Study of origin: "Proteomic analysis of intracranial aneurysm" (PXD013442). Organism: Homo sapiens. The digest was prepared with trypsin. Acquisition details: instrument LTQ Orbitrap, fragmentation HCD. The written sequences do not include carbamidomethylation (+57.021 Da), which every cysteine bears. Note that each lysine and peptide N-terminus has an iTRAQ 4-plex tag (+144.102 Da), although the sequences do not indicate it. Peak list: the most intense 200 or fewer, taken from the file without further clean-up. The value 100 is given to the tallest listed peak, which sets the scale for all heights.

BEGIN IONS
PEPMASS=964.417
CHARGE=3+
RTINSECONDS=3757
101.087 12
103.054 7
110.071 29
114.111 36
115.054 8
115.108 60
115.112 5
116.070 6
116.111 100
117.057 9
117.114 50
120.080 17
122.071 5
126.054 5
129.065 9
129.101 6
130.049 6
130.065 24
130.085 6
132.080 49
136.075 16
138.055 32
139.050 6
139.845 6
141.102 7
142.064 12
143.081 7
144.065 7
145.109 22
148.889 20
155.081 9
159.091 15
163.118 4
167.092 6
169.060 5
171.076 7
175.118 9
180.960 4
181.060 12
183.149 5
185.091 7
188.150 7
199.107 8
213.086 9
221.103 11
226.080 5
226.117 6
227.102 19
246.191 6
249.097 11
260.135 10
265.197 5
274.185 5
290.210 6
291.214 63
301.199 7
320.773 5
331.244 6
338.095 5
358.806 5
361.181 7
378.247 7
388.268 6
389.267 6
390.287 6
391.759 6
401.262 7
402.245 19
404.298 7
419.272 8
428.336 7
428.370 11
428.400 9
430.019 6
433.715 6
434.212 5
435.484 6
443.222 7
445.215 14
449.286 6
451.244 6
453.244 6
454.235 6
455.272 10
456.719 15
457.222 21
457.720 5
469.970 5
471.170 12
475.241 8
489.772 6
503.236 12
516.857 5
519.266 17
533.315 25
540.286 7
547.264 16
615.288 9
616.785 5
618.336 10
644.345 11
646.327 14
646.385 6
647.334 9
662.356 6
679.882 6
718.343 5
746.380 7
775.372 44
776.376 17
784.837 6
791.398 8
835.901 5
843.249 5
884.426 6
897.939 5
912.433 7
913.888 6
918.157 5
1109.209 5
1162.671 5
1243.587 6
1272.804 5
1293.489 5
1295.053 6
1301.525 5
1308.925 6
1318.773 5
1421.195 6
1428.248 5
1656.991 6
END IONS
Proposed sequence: DTWVEHWPEEDECQDEENQK
P(correct): 99%
Modified residues: only the fixed ones
Monoisotopic mass: 2890.2232 Da
Matched intensity: 44%
Backbone bonds with an ion: 12 of 19
From protein: Complement C3 (C3, P01024)
Organism: Homo sapiens
Neutral mass: 2890.229 Da
Fragment matches:
291.21: y1
419.27: y2
533.32: y3
662.36: y4
791.40: y5
260.14: b1
361.18: b2
547.26: b3
646.33: b4
775.37: b5
912.43: b6
456.72: b6 2+
784.84: b11 2+
274.19: y1-NH3
401.26: y2-H2O
402.25: y2-NH3
644.35: y4-H2O
519.27: a3
618.34: a4
471.17: internal PEED
110.07: Imm-H
159.09: Imm-W
145.11: intact tag
114.11: reporter
115.11: reporter
115.11: reporter
116.11: reporter
117.11: reporter
647.33: b4 iso1
776.38: b5 iso1